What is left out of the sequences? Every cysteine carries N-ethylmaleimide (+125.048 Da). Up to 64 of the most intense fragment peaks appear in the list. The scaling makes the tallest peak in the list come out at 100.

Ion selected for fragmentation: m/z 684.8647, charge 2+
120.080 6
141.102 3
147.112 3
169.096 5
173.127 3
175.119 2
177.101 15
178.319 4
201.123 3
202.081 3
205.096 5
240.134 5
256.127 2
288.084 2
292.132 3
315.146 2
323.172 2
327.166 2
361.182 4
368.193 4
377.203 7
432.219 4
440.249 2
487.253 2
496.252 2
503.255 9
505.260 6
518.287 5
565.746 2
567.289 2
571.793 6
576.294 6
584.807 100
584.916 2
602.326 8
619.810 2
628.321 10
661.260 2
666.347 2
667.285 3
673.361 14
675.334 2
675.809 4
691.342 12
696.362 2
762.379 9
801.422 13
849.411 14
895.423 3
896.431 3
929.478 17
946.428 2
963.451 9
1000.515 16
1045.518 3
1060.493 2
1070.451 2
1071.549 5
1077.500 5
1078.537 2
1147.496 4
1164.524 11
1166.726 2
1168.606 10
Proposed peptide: ISPAAQQAVAAARN(deam) - high, 99%
PTMs: deamidation on N14 | Monoisotopic mass: 1367.7157 Da | Mass error: -0.6 ppm | Backbone bonds with an ion: 11 of 13 | Observed mass: 1367.715 Da
What each peak is: 361.18: y3 +ARN(deam) | 432.22: y4 +A | 503.26: y5 +A | 602.33: y6 +V | 673.36: y7 +A | 801.42: y8 +Q | 929.48: y9 +Q | 1000.52: y10 +A | 1071.55: y11 +A | 1168.61: y12 +P | 584.81: y12^2+ | 628.32: y13^2+ +S | 201.12: b2 +IS | 440.25: b5 +PAA | 696.36: b7 +QQ | 576.29: y12-NH3^2+ | 619.81: y13-NH3^2+ | 173.13: a2 | 141.10: int PA-CO | 169.10: int PA | 240.13: int PAA | 256.13: int SPA | 327.17: int SPAA | 368.19: int PAAQ | 496.25: int PAAQQ | 567.29: int PAAQQA

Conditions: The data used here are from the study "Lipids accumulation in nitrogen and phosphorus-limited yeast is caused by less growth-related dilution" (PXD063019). Species listed for the study: Yarrowia lipolytica and Rhodotorula toruloides. The study tests whether lipid accumulation in nitrogen- or phosphorus-limited oleaginous yeasts comes from higher lipid biosynthetic flux or from less dilution by growth, using 13C-glucose tracing and quantitative proteomics in Rhodotorula toruloides and Yarrowia lipolytica. These runs are label-free, absolute-quantification proteomics of R. toruloides lysate spiked with the UPS2 standard and fractionated by reverse-phase HPLC. Sample details: strain: IFO0880; material: cells; method: label-free data-dependent acquisition, Orbitrap Fusion Lumos. Protease used: trypsin. Fragmentation type: HCD.